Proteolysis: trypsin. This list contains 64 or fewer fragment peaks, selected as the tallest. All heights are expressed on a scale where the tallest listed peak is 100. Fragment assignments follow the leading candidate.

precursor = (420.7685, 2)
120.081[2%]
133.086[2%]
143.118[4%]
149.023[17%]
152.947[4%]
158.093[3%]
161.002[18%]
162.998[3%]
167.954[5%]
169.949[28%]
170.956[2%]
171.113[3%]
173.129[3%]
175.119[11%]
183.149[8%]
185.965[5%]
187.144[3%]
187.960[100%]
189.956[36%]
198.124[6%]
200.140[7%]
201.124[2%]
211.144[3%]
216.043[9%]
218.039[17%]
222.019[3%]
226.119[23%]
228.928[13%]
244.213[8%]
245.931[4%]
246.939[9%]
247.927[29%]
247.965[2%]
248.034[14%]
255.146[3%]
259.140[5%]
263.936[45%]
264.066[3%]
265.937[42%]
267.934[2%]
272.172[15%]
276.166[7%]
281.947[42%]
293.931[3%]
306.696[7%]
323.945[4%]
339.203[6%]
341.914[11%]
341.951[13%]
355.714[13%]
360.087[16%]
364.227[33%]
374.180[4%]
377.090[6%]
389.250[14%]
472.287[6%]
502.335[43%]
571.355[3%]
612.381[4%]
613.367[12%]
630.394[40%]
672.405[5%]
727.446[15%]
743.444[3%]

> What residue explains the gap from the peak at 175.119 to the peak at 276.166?
They sit 101.047 apart, and that matches threonine (T) (residue mass 101.048).

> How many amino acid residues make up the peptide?
Its length is 7 residues.

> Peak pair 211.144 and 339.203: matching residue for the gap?
The spacing of 128.059 matches glutamine (Q), whose residue mass is 128.059.

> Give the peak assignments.
175.12	y1
276.17	y2
389.25	y3
502.34	y4
630.39	y5
727.45	y6
364.23	y6^2
211.14	b2
339.20	b3
158.09	y1-17
259.14	y2-17
612.38	y5-18
613.37	y5-17
306.70	y5-18^2
355.71	y6-17^2
183.15	a2

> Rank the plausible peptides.
LPQLITR
Confidence: 99%
Runners-up: n/a